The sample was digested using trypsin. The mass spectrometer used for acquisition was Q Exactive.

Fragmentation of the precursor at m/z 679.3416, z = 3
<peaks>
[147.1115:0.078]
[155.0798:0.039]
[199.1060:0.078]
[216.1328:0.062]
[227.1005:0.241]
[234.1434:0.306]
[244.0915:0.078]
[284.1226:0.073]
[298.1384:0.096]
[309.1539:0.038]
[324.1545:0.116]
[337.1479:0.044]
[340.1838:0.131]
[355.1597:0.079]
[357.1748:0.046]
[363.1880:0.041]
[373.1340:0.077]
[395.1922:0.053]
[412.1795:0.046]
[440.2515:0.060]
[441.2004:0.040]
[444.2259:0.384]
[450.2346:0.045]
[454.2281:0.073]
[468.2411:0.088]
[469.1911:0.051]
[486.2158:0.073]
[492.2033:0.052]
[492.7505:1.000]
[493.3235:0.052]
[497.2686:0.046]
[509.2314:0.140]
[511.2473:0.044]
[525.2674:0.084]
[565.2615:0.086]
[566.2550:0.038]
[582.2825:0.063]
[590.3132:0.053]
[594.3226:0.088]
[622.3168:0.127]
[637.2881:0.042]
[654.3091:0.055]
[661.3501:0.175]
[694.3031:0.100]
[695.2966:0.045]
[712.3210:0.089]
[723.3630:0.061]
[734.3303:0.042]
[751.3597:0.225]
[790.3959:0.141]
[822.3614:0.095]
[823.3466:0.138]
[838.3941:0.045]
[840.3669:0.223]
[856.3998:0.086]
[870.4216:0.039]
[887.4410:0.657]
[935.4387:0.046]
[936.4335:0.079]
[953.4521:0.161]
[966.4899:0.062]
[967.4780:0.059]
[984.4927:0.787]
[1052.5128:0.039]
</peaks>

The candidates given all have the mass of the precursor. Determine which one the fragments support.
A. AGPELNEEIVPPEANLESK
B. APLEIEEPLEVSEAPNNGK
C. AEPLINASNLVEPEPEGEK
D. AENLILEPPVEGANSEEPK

Answer: A
A count of matched b and y ions gives 16 for A, 1 for B, 2 for C and 1 for D.

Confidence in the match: near certain, 99%
Identified fragments: y9(2+) 492.7505, y9 984.4927, y8 887.4410, y8(2+) 444.2259, y2 234.1434, int. PE 227.1005, b8 840.3669, y6 661.3501, b9 953.4521, y7 790.3959, int. PPEAN 509.2314, b8-17 823.3466, int. PEL 340.1838, int. PPEANL 622.3168, int. PPE 324.1545, b7-17 694.3031, int. PEA 298.1384, b8-18 822.3614, b5 468.2411, b6-17 565.2615, int. PEANL 525.2674, b4 355.1597, b9-17 936.4335, int. PE-28 199.1060, y1 147.1115, int. NE 244.0915, int. NEE 373.1340, int. ELNE 486.2158, int. GPE 284.1226, int. PELN 454.2281, b6 582.2825, y2-18 216.1328, y9-18 966.4899, y9-17 967.4780, int. PEANLE 654.3091, y5 590.3132, int. PPEA 395.1922, b9-18 935.4387, int. PEAN 412.1795, int. ELN 357.1748, b5-18 450.2346, b4-18 337.1479, y3 363.1880, int. GP 155.0798, y8-17 870.4216, b10 1052.5128